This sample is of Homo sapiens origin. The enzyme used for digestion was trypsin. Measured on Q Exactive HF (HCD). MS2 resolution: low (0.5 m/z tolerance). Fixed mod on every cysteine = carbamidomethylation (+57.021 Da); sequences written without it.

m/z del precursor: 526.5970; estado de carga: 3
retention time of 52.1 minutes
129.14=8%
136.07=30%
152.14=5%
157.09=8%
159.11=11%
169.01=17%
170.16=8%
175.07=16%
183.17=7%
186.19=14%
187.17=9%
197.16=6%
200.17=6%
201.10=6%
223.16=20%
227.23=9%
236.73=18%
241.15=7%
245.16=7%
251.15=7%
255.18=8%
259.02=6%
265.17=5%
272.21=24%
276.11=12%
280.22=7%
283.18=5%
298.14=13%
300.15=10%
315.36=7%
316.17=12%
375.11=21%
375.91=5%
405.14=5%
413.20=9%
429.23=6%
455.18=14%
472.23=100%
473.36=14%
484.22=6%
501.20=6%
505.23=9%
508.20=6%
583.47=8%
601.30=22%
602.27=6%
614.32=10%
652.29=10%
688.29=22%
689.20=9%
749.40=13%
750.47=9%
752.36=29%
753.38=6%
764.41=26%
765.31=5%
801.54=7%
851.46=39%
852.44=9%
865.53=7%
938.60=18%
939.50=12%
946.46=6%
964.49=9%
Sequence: GQEDAILSYEPVTR - 0.99
Formula: C68H108N18O25
Theoretical neutral mass: 1576.7733 Da
Precursor mass error: -2.6 ppm
Backbone bonds with an ion: 10 of 13
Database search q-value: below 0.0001
Protein: Disks large homolog 3 (DLG3, Q92796)
Position in protein: 608-621
Neutral mass: 1576.769 Da
Assigned peaks: 136.07 = Y immonium, 157.09 = y1-H2O, 169.01 = b2-NH3, 175.07 = y1, 186.19 = b2, 236.73 = y4^2, 276.11 = y2, 298.14 = b3-NH3, 375.11 = y3, 413.20 = b4-NH3, 472.23 = y4, 473.36 = y4 13C, 484.22 = b5-NH3, 501.20 = b5, 601.30 = y5, 614.32 = b6, 652.29 = b12^2, 764.41 = y6, 765.31 = y6 13C, 851.46 = y7, 852.44 = y7 13C, 946.46 = y8-H2O, 964.49 = y8